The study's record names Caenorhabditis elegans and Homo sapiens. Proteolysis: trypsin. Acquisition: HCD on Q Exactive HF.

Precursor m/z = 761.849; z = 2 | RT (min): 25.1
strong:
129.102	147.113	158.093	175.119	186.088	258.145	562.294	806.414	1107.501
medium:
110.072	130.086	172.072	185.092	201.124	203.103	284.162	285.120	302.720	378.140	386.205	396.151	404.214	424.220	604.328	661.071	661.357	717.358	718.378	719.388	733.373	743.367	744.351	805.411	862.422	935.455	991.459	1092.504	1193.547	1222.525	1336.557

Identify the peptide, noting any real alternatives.
GNGTTTEEETVEQK (confident)

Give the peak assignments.
129.102 y1-18
130.086 y1-17
147.113 y1
172.072 b2
258.145 y2-17
386.205 y3-18
404.214 y3
604.328 y5
733.373 y6
862.422 y7
991.459 y8
1092.504 y9
1193.547 y10

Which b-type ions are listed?
b2.

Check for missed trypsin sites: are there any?
None.